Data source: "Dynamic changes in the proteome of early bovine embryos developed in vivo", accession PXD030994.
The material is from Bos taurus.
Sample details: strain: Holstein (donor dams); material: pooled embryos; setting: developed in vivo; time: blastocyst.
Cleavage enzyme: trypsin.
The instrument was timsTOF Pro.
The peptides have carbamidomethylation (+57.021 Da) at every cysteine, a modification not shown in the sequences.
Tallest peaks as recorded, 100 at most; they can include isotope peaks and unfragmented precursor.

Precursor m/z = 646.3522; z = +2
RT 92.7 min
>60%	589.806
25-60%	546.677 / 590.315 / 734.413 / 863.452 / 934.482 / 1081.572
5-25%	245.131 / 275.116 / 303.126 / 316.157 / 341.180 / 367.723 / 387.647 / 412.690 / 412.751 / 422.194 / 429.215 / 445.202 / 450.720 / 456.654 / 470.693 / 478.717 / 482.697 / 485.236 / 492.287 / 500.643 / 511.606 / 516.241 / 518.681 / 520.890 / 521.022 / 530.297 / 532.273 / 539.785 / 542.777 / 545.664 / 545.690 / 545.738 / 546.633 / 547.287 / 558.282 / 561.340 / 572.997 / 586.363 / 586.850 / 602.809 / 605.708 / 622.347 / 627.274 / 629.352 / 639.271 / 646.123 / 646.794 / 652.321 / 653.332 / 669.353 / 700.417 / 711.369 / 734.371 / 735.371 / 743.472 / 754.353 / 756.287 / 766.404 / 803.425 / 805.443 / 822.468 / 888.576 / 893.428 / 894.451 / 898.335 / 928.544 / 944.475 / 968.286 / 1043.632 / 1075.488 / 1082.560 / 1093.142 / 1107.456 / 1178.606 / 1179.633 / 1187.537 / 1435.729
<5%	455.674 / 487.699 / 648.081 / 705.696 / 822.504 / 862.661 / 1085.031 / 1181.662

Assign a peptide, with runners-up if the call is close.
IPFAEALDLFR
Reliability: 0.99
Could also be: n/a

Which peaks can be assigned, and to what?
internal-PFAE (445.202), internal-PFAEA (516.241), y9-H2O²⁺ (532.273), b5 (558.282), y10²⁺ (589.806), y6 (734.413), y7 (863.452), y8 (934.482), y9 (1081.572), y10 (1178.606)

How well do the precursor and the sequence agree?
The theoretical m/z is 646.3559, which gives an error of -5.7 ppm.

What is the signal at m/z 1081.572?
It is y9 at m/z 1081.572: the last 9 residues (FAEALDLFR), charge 1+.

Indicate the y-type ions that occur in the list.
y6, y7, y8, y9 and y10.

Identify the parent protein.
DNA primase large subunit (PRIM2, A0JNF4), residues 186 to 196.